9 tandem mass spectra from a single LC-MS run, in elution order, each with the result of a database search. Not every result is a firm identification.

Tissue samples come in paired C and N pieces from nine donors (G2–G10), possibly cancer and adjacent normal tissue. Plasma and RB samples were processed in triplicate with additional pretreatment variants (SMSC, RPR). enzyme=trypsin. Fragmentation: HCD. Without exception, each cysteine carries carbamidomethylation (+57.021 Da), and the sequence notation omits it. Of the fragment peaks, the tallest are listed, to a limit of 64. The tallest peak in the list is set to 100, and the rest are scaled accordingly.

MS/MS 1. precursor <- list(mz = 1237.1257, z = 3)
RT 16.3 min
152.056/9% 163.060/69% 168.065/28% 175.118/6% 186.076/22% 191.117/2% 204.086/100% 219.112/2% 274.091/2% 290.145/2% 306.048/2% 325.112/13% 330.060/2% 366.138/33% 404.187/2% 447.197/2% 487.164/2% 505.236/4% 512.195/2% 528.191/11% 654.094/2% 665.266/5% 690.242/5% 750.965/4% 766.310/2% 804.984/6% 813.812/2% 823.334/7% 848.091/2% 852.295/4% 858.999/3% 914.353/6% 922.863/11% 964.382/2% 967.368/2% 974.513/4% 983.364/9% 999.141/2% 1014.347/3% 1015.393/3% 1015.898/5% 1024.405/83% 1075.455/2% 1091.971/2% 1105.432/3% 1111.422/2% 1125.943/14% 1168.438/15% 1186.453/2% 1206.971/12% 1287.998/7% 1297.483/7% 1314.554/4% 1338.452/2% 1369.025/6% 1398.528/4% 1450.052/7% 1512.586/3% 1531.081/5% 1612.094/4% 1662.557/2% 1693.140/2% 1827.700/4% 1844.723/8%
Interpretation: FANNTEGQCGTCTNDR with an N-glycan of about 1865 Da, composition not settled, 90%
Fragment matches:
168.065  HexNAc-2H2O oxonium
175.118  y1+
186.076  HexNAc-H2O oxonium
191.117  a2+
204.086  HexNAc oxonium
219.112  b2+
290.145  y2+
366.138  HexHexNAc oxonium
404.187  y3+
447.197  b4+
505.236  y4+
528.191  Hex2HexNAc oxonium
665.266  y5+
750.965  Y2+++
766.310  y6+
804.984  Y3+++
813.812  y14++
823.334  y7+
858.999  Y4+++
922.863  Y0++
983.364  y8+
1024.405  Y1++
1111.422  y9+
1125.943  Y2++
1168.438  y10+
1206.971  Y3++
1287.998  Y4++
1297.483  y11+
1369.025  Y5++
1398.528  y12+
1512.586  y13+
1844.723  Y0+

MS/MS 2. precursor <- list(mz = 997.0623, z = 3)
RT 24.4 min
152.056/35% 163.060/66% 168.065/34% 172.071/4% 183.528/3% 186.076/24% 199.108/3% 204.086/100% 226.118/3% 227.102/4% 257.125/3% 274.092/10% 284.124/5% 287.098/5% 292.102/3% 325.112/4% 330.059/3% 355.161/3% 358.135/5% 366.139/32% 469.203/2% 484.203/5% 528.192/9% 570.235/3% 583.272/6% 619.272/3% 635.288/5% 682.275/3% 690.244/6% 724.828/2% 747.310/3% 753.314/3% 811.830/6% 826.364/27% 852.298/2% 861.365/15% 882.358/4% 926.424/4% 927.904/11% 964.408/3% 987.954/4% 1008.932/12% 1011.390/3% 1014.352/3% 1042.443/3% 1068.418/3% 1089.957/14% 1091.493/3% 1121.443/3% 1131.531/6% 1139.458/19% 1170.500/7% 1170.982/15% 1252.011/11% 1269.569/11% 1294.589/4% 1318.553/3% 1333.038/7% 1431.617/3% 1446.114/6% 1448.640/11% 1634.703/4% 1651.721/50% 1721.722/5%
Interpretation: NGDAYGFYNNSVK carrying about 1541 Da of N-glycan of unsettled composition, 90%
Fragment matches:
168.065  HexNAc-2H2O oxonium
172.071  b2+
186.076  HexNAc-H2O oxonium
204.086  HexNAc oxonium
287.098  b3+
358.135  b4+
366.139  HexHexNAc oxonium
528.192  Hex2HexNAc oxonium
724.828  Y0++
826.364  Y1++
927.904  Y2++
1008.932  Y3++
1089.957  Y4++
1170.982  Y5++
1448.640  Y0+
1651.721  Y1+

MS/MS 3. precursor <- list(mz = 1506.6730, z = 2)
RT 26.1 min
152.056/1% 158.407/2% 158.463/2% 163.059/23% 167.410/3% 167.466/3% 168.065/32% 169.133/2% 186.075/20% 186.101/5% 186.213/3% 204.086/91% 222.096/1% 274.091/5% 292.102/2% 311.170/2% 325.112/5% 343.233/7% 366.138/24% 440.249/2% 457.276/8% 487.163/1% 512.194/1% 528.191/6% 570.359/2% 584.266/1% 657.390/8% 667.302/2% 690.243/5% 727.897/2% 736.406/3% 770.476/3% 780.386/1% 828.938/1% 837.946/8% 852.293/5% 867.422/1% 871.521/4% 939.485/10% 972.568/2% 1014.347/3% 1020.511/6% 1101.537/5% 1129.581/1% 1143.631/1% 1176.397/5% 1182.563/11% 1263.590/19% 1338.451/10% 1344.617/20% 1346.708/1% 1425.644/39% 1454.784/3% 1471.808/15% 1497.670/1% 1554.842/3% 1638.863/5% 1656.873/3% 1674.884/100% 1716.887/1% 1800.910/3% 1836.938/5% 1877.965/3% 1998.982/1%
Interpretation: LSQGNTTLSINPVK with an N-glycan of about 1541 Da, composition not settled, 90%
Fragment matches:
168.065  HexNAc-2H2O oxonium
186.075  HexNAc-H2O oxonium
204.086  HexNAc oxonium
311.170  b3-H2O+
343.233  y3+
366.138  HexHexNAc oxonium
440.249  y4-NH3+
457.276  y4+
528.191  Hex2HexNAc oxonium
570.359  y5+
584.266  b6-NH3+
657.390  y6+
736.406  Y0++
770.476  y7+
837.946  Y1++
871.521  y8+
939.485  Y2++
972.568  y9+
1020.511  Y3++
1101.537  Y4++
1129.581  b11+
1143.631  y11+
1182.563  Y5++
1471.808  Y0+
1674.884  Y1+
1877.965  Y2+

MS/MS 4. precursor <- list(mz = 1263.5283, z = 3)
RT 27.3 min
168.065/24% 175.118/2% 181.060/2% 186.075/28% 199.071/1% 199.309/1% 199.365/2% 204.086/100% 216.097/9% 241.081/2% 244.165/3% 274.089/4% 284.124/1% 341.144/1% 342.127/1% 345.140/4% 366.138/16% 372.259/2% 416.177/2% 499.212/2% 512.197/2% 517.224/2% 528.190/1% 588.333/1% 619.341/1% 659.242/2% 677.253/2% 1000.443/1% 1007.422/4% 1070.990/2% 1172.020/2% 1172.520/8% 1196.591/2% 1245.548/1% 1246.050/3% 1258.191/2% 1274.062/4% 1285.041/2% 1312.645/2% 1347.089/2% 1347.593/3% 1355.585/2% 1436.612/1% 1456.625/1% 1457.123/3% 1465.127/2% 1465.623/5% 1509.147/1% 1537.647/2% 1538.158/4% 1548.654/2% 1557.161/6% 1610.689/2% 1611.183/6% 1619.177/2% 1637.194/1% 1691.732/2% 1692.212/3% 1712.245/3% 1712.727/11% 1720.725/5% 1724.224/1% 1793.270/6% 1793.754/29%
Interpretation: no confident match

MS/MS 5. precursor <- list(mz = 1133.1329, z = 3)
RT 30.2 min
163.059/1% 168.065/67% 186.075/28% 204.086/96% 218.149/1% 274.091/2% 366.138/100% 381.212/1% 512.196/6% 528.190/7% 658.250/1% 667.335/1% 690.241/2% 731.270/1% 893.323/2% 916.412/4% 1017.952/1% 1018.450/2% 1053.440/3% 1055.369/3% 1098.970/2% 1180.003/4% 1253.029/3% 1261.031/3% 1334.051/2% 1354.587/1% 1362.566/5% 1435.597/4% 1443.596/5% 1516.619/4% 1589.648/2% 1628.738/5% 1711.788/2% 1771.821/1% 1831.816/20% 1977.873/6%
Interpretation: VDLEDFEN(+1768.64)NTAYAK, 90%
PTMs: an N-glycan of composition HexNAc4Hex5Fuc1 on N8
Formula: C139H217N21O76
Fragment matches:
168.065  HexNAc-2H2O oxonium
186.075  HexNAc-H2O oxonium
204.086  HexNAc oxonium
218.149  y2+
366.138  HexHexNAc oxonium
381.212  y3+
512.196  HexHexNAcFuc oxonium
528.190  Hex2HexNAc oxonium
667.335  y6+
916.412  Y1++
1017.952  Y2++
1018.450  Y2++ 13C
1098.970  Y3++
1180.003  Y4++
1261.031  Y5++
1628.738  Y0+
1831.816  Y1+
1977.873  Y1+Fuc+

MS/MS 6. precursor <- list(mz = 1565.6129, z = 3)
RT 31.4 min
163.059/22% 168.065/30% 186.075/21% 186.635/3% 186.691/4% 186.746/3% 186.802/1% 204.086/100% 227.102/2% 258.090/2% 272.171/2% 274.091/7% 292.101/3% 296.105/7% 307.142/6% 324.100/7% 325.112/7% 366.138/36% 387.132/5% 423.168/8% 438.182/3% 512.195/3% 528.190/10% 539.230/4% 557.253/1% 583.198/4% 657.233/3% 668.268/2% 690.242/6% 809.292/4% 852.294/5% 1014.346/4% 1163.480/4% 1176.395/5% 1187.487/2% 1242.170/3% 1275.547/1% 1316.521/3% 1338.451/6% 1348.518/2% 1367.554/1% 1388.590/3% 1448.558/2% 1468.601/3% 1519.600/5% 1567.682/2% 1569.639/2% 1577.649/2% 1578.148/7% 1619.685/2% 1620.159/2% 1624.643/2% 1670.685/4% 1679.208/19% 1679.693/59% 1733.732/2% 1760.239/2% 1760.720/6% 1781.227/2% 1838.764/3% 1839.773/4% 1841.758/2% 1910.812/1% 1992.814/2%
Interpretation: CYVCPEPTGVSDCVTIATCTTNETMCK carrying about 1541 Da of N-glycan of unsettled composition, 90%
Fragment matches:
168.065  HexNAc-2H2O oxonium
186.075  HexNAc-H2O oxonium
204.086  HexNAc oxonium
227.102  internal PE
258.090  internal CP
296.105  a2+
307.142  y2+
324.100  b2+
366.138  HexHexNAc oxonium
387.132  internal CPE
423.168  b3+
438.182  y3+
528.190  Hex2HexNAc oxonium
539.230  y4+
557.253  internal PTGVSD
583.198  b4+
668.268  y5+
809.292  b6+
1163.480  b10+
1187.487  Y2+++
1316.521  y11+
1577.649  Y0++
1578.148  Y0++ 13C
1624.643  b14+
1838.764  b16+
1839.773  b16+ 13C

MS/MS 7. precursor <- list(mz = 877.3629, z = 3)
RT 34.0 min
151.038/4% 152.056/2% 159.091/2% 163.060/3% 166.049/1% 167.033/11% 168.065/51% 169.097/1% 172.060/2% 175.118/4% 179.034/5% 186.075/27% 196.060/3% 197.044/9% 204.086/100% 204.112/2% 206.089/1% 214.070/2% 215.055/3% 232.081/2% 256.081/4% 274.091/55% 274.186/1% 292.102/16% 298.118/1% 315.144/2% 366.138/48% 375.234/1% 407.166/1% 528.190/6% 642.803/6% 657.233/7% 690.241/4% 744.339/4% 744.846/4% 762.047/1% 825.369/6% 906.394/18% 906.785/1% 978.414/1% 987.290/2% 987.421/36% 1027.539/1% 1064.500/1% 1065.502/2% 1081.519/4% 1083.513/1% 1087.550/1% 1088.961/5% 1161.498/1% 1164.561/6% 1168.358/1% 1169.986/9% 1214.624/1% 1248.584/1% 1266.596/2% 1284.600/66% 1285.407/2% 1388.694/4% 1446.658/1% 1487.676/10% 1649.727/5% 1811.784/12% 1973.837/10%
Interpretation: WQMN(+1548.54)FTVR, 90%
PTMs: an N-glycan of composition HexNAc3Hex4NeuAc1 on N4
Formula: C108H168N18O55S
Fragment matches:
159.091  W immonium
168.065  HexNAc-2H2O oxonium
175.118  y1+
186.075  HexNAc-H2O oxonium
204.086  HexNAc oxonium
274.091  NeuAc-H2O oxonium
274.186  y2+
292.102  NeuAc oxonium
298.118  b2-NH3+
315.144  b2+
366.138  HexHexNAc oxonium
375.234  y3+
528.190  Hex2HexNAc oxonium
642.803  Y1++
657.233  HexHexNAcNeuAc oxonium
744.339  Y2++
744.846  Y2++ 13C
825.369  Y3++
906.394  Y4++
987.421  Y5++
1081.519  Y0+
1284.600  Y1+
1487.676  Y2+
1649.727  Y3+
1811.784  Y4+
1973.837  Y5+

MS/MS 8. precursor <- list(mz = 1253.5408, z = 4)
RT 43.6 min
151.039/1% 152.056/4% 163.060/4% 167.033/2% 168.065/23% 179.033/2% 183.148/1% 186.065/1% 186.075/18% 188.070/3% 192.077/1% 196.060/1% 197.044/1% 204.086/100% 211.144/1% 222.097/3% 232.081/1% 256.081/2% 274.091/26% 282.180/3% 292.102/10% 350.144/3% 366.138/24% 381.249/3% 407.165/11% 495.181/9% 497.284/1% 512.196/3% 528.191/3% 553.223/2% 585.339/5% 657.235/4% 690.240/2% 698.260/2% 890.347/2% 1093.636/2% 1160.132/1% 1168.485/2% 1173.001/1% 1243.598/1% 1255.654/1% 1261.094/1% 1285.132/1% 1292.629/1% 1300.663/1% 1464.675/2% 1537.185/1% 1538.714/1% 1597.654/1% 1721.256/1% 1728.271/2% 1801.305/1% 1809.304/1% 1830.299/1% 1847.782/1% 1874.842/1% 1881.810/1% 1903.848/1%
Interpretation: no reliable match

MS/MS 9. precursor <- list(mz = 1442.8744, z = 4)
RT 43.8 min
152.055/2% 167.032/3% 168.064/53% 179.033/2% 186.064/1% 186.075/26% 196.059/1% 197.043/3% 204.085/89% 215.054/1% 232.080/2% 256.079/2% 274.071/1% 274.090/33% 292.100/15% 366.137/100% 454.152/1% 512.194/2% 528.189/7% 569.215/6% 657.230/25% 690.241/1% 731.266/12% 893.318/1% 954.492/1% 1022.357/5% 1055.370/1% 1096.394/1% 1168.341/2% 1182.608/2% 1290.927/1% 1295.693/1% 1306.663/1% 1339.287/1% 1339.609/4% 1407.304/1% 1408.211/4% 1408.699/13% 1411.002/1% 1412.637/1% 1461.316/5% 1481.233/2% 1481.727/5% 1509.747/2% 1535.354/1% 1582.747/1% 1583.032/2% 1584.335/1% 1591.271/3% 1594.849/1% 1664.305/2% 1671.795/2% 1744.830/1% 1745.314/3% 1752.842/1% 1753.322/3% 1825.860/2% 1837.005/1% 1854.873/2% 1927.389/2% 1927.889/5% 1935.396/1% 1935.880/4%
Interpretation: unassigned